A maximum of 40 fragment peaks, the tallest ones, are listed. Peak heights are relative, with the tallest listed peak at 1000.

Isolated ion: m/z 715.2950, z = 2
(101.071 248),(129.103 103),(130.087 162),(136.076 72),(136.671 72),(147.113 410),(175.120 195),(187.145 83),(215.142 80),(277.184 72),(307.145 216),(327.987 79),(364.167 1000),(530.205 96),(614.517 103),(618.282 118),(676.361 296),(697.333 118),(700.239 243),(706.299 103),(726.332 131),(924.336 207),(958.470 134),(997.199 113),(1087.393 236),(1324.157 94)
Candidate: LTQYSHGAGC[Trioxidation]GC[Carbamidomethyl]K (85%)
Calculated monoisotopic mass: 1428.5762 Da; Intensity explained: 66%; Cleavages seen: 7 of 12; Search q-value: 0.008; Neutral mass: 1428.575 Da; Residues the ladder does not order: L1-T2, S5-H6, G7-C10
Explained peaks:
m/z 147.113: y1
m/z 307.145: y2
m/z 364.167: y3
m/z 700.239: y7
m/z 924.336: y9
m/z 1087.393: y10
m/z 215.142: b2
m/z 129.103: y1-H2O
m/z 130.087: y1-NH3
m/z 187.145: a2
m/z 706.299: precursor-H2O^2+
m/z 101.071: Q immonium
m/z 136.076: Y immonium

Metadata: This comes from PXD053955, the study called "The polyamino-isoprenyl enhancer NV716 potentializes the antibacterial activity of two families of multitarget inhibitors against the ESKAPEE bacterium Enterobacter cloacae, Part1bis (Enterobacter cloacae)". The material is from Enterobacter cloacae. Conditions of this sample: strain: ATCC 23355; material: cell lysate; extract: streptavidin enrichment of click-labelled proteins. Protease for the digest: trypsin. Instrument for these spectra: Q Exactive Plus. Note that fragments of known charge are reported as if singly charged.